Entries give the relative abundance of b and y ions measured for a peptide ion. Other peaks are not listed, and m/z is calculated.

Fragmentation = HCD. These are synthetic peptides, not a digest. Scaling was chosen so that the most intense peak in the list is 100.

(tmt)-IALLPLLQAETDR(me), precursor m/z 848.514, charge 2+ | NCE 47
189.135	69	y1
304.162	5	y2
343.254	73	b1
405.209	9	y3
414.291	100	b2
527.375	42	b3
534.252	1	y4
605.289	2	y5
640.460	22	b4
733.348	1	y6
737.512	1	b5
846.432	2	y7
850.596	4	b6
1056.568	6	y9
1169.652	1	y10
1353.774	1	y12

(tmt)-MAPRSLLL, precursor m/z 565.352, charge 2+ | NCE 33
132.102	9	y1
245.186	29	y2
343.204	38	b4²⁺
361.211	32	b1
386.720	26	b5²⁺
432.248	37	b2
443.263	29	b6²⁺
499.805	100	b7²⁺
698.456	21	y6
769.493	35	y7
885.518	5	b6

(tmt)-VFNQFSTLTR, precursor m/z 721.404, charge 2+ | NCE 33
175.119	77	y1
276.167	10	y2
329.239	100	b1
389.251	6	y3
476.307	25	b2
490.298	5	y4
577.330	8	y5
590.350	16	b3
718.409	30	b4
724.399	11	y6
852.457	8	y7
865.477	11	b5
952.509	9	b6
966.500	11	y8
1053.557	10	b7
1113.569	32	y9
1166.641	5	b8
1267.688	7	b9

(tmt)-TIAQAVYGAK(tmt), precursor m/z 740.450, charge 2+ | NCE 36
331.218	72	b1
376.276	48	y1
444.302	57	b2
447.313	19	y2
504.334	69	y3
515.339	63	b3
643.398	67	b4
667.398	100	y4
714.435	88	b5
766.466	48	y5
813.503	68	b6
837.503	54	y6
965.562	27	y7
976.567	28	b7
1033.588	18	b8
1036.599	49	y8
1104.625	13	b9
1149.683	27	y9

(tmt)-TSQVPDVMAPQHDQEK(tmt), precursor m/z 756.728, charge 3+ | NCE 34
331.218	6	b1
376.276	18	y1
418.250	3	b2
443.235	56	y5²⁺
505.318	15	y2
507.264	4	y6²⁺
546.308	31	b3
555.791	100	y7²⁺
591.309	21	y8²⁺
633.377	30	y3
645.377	87	b4
656.829	4	y9²⁺
706.364	14	y10²⁺
748.404	48	y4
812.404	9	y12²⁺
818.404	8	b13²⁺
857.457	56	b6
861.938	2	y13²⁺
882.433	2	b14²⁺
885.463	28	y5
946.954	3	b15²⁺
956.525	34	b7
1013.521	6	y6
1087.566	21	b8
1110.574	36	y7
1158.603	31	b9
1181.611	5	y8
1312.652	3	y9
1383.714	3	b11
1623.800	2	y12

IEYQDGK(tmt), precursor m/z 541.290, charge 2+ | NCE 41
243.134	47	b2
376.276	16	y1
433.297	100	y2
548.324	86	y3
676.383	23	y4
839.446	18	y5

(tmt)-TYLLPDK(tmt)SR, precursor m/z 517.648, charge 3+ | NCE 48
175.119	56	y1
262.151	11	y2
310.208	36	y3²⁺
331.218	80	b1
367.722	1	y4²⁺
416.248	11	y5²⁺
472.790	3	y6²⁺
494.281	100	b2
529.332	2	y7²⁺
607.365	46	b3
610.864	2	y8²⁺
619.409	13	y3
720.449	9	b4
734.436	3	y4
831.489	18	y5
932.529	2	b6
944.573	4	y6
1057.657	2	y7

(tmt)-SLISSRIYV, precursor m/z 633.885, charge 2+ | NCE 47
118.086	3	y1
281.150	17	y2
317.202	63	b1
430.286	100	b2
437.271	23	b6²⁺
543.370	77	b3
550.335	5	y4
630.402	41	b4
637.367	7	y5
717.434	19	b5
724.399	10	y6
837.483	9	y7
950.567	6	y8

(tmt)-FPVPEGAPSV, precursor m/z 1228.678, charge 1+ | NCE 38
205.118	4	y2
302.171	34	y3
373.208	2	y4
377.239	100	b1
474.291	44	b2
573.360	41	b3
656.325	9	y7
799.455	6	b5
856.477	8	b6
927.514	3	b7

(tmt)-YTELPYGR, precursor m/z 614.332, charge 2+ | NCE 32
175.119	37	y1
232.140	7	y2
393.234	28	b1
395.204	2	y3
492.257	25	y4
494.281	12	b2
623.324	86	b3
734.383	9	y6
736.408	100	b4
833.461	5	b5
835.431	37	y7
996.524	15	b6
1053.545	15	b7